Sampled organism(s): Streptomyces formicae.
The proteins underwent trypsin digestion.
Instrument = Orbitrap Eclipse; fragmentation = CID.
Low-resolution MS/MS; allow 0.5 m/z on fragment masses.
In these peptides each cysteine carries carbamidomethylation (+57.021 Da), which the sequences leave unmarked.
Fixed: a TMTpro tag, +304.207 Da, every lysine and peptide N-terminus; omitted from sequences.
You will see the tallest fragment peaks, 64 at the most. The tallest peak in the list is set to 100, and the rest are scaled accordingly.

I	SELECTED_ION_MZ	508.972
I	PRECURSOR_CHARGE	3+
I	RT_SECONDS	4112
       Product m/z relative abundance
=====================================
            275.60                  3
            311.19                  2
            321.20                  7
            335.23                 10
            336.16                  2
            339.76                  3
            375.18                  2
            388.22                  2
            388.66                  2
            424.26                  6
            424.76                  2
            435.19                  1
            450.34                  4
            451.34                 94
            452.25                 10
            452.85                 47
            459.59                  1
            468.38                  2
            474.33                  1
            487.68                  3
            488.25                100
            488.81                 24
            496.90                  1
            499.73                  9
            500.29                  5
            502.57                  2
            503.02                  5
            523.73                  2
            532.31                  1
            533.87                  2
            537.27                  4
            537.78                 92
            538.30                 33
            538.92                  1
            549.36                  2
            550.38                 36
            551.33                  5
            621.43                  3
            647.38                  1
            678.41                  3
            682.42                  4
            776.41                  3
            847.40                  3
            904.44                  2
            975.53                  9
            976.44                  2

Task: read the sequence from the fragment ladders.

The precursor at m/z 508.972 with charge 3+ has a neutral mass of 1523.894 Da.

The y-ion series, read from the C-terminus, with a start of 19.018 (water plus a proton):
y1 451.34: +432.32 = K(+304.21)
y2 550.38: +99.04 = V
y3 621.43: +71.05 = A
y4 678.41: +56.98 = G
Interval from the last y ion to the full peptide (MH+): 846.49 = an unassigned stretch

b series read N-terminus first; origin at a proton (1.007):
b? 647.38: +646.37 = maybe R + W, after taking off the terminal +304.21; order not shown
b? 776.41: +129.03 = E
b? 847.40: +70.99 = A
b? 904.44: +57.04 = G
b? 975.53: +71.09 = A
Step from the last b ion to MH+ less water: 531.36 = maybe K(+304.21) + V; order not shown

Putting the steps together: <646.37>EAGAVK. This is not a full sequence.

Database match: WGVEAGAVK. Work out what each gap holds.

646.37: (tmtpro)-WGV, 646.376 by calculation
Peptide mass: 1523.896 Da (calculated).

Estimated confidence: near certain
Assignments: {"451.34": "y1", "550.38": "y2", "275.60": "y2(2+)", "621.43": "y3", "678.41": "y4", "339.76": "y4(2+)", "375.18": "y5(2+)", "647.38": "b3", "776.41": "b4", "847.40": "b5", "424.26": "b5(2+)", "904.44": "b6", "452.85": "b6(2+)", "975.53": "b7", "488.25": "b7(2+)", "537.78": "b8(2+)", "503.02": "parent-18(3+)", "452.25": "y1 M+1", "551.33": "y2 M+1", "976.44": "b7 M+1"}